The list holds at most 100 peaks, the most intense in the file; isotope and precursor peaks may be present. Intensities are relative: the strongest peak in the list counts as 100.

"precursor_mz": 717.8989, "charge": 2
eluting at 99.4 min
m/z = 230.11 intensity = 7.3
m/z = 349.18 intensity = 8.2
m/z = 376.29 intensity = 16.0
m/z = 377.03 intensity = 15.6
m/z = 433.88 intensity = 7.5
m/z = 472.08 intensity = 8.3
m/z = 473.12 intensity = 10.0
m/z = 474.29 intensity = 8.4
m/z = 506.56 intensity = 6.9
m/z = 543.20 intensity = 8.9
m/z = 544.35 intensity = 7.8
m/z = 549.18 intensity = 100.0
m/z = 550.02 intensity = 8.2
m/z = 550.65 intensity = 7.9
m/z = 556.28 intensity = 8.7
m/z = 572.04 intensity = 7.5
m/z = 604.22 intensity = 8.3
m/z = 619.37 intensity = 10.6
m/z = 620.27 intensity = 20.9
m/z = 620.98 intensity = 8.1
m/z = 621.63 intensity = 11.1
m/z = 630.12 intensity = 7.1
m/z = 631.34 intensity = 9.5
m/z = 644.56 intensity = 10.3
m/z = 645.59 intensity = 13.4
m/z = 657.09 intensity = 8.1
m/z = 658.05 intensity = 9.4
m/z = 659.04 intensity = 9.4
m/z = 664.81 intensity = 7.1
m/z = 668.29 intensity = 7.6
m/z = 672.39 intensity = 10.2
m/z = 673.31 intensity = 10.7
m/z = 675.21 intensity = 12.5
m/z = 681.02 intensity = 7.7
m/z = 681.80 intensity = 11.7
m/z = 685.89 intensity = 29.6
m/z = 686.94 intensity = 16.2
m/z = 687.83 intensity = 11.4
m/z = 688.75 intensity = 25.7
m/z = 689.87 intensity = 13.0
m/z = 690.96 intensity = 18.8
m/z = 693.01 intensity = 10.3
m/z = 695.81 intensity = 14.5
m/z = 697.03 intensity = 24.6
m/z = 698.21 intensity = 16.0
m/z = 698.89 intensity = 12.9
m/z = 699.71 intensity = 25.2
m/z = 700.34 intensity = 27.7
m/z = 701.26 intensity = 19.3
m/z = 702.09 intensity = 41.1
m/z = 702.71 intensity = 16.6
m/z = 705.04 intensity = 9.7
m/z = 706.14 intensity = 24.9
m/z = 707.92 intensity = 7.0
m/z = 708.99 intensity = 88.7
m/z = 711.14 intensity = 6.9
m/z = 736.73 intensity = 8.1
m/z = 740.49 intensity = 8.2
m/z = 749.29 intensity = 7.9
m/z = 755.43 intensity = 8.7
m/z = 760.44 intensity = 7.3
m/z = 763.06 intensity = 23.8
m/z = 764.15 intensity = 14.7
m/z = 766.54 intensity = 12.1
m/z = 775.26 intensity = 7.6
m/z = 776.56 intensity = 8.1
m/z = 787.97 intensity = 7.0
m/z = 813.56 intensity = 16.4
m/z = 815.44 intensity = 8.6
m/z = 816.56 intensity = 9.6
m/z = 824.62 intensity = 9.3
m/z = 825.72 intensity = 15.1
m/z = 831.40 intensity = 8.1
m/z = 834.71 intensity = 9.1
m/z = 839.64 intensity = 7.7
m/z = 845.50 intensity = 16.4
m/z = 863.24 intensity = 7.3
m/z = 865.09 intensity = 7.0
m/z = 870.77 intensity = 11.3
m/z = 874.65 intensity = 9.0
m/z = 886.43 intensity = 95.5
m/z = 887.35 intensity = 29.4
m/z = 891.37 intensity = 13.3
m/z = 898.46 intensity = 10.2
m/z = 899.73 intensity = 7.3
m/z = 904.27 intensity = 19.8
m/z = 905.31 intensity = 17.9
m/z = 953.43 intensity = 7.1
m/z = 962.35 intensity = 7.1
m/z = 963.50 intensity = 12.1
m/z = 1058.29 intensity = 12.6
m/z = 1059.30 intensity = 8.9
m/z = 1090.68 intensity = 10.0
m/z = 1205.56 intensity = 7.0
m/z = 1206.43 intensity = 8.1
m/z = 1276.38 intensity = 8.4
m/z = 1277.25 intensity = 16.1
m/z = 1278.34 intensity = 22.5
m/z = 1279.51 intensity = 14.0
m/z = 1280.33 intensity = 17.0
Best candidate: [TMT6plex]-FGDAVGSVQLGR (confidence 98%)
Formula: C60[13C]4H104N17[15N]O19 | Calculated monoisotopic mass: 1433.7830 Da | Precursor error: +0.2 ppm | Share of listed intensity explained: 28% | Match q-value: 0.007 | Protein's organism: Mus musculus | Observed mass: 1433.783 Da | Order taken from the database: G2-D3, V5-S7, L10-R12
Interpreted peaks:
349.18: a1
377.03: b1
473.12: y4
549.18: b3
550.02: b3 M+1
620.27: b4
708.99: precursor-H2O^2
815.44: y8
863.24: b7
886.43: y9
887.35: y9 M+1
962.35: b8
1090.68: b9

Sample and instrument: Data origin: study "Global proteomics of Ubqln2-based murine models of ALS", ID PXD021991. The study covers Homo sapiens and Mus musculus. Recorded for this sample: material: hippocampus; tmt channels: Ubqln2 knockout and wild type littermates mixed; method: TMT10-plex SPS-MS3, Orbitrap Fusion; fraction: 10. Digestion: trypsin. Fragmentation | CID. Low-resolution MS/MS; allow 0.5 m/z on fragment masses.